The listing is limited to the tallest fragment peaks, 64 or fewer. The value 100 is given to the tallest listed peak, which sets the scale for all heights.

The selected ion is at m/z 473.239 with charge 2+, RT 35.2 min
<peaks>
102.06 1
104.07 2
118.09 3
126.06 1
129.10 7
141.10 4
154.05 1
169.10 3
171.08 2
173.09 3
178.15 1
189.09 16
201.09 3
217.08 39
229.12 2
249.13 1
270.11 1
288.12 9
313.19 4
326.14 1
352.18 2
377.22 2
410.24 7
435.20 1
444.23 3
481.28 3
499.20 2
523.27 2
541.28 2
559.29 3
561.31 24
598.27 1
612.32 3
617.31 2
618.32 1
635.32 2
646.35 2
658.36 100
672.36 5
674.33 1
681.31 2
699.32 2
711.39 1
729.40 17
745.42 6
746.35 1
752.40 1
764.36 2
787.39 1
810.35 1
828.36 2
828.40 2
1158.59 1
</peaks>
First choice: SEAPPSKMV, probability 99%
Mods: none; Molecular formula: C40H68N10O14S; Calculated monoisotopic mass: 944.4637 Da; Bonds covered: 6 of 8
Fragment assignments: 118.09 -> y1; 249.13 -> y2; 377.22 -> y3; 561.31 -> y5; 658.36 -> y6; 729.40 -> y7; 217.08 -> b2; 288.12 -> b3; 828.40 -> b8; 711.39 -> y7-18; 270.11 -> b3-18; 189.09 -> a2; 141.10 -> internal-AP-28; 169.10 -> internal-AP; 173.09 -> internal-EA-28; 201.09 -> internal-EA; 313.19 -> internal-PSK; 410.24 -> internal-PPSK; 444.23 -> internal-PSKM; 541.28 -> internal-PPSKM; 102.06 -> imm. E

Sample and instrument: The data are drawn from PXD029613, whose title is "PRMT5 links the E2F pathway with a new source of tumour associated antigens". The sample was sourced from Homo sapiens. Sample conditions: strain: HCT116; material: colon cancer cells. Undigested sample; no protease applied. The instrument was Orbitrap Fusion Lumos.